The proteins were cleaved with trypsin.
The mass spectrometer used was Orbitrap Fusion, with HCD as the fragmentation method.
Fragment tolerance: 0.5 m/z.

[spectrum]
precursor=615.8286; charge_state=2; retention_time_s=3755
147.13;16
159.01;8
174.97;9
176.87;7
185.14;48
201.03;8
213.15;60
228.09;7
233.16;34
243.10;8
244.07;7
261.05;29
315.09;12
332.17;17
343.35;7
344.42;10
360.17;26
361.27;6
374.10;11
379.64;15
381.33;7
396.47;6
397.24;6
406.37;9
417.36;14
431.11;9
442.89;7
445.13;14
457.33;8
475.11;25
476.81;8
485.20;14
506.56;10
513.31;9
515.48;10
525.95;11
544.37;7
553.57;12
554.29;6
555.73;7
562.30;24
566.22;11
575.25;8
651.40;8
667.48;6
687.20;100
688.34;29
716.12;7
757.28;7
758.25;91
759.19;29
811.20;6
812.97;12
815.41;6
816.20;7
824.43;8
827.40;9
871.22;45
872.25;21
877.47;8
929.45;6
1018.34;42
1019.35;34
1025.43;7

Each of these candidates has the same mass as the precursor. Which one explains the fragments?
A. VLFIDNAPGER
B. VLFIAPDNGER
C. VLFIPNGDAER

Option B.

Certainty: 99%
Peak annotations: 174.97 y1, 475.11 y4, 687.20 y6, 758.25 y7, 379.64 y7++, 871.22 y8, 1018.34 y9, 566.22 y10++, 213.15 b2, 360.17 b3, 544.37 b5, 185.14 a2, 332.17 a3, 445.13 a4, 361.27 b3 M+1, 688.34 y6 M+1, 759.19 y7 M+1, 872.25 y8 M+1, 1019.35 y9 M+1